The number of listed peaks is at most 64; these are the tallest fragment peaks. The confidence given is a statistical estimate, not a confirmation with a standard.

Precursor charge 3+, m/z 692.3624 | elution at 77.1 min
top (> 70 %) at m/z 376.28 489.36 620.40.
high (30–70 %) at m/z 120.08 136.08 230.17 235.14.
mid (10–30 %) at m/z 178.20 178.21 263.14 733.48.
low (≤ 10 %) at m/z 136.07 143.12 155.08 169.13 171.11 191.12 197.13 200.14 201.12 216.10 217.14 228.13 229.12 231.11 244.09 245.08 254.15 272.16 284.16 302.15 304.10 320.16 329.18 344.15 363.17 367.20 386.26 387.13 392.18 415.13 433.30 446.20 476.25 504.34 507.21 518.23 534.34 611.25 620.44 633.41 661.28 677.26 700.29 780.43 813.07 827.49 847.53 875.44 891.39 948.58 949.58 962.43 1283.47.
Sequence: YVEDMGLTAFTNLMIK[+229.1629] (very high, 99%)
PTMs: a TMT 6/10/11-plex tag on K16
Chemical formula: C91[13C]4H152N19[15N]O27S2
Theoretical neutral mass: 2074.0682 Da
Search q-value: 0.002
From protein: Murinoglobulin-1 (Mug1, P28665)
Position in protein: 660-675
Neutral mass: 2074.065 Da
Order not shown by the fragments: Y1-V2, M5-F10
Annotation:
376.28,y1
489.36,y2
620.40,y3
733.48,y4
847.53,y5
948.58,y6
263.14,b2
392.18,b3
507.21,b4
677.26,b6-H2O
891.39,b8-H2O
962.43,b9-H2O
235.14,a2
143.12,int(GL-CO)
171.11,int(GL)
200.14,int(NL-CO)
201.12,int(VE-CO)
216.10,int(TN)
228.13,int(NL)
229.12,int(VE)
245.08,int(ED)
254.15,int(GLT-H2O)
272.16,int(GLT)
302.15,int(MGL)
304.10,int(DMG)
320.16,int(TAF)
329.18,int(TNL)
344.15,int(VED)
363.17,int(FTN)
476.25,int(FTNL)
120.08,F immonium
136.08,Y immonium
230.17,whole tag
949.58,y6 isotope

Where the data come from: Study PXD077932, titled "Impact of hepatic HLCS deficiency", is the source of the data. This one is from Mus musculus. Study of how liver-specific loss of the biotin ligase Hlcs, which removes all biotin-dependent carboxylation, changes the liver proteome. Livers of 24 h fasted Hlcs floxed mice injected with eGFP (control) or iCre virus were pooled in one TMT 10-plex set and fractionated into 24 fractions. Recorded for this sample: run type: fraction series; material: liver; genotype: Hlcs floxed; time: 24 h fasted; tmt mix: eGFP-injected control and iCre-injected Hlcs liver knockout; fraction: 10. The peptides come from proteins digested with trypsin. Spectra were recorded on Orbitrap Fusion Lumos using HCD fragmentation.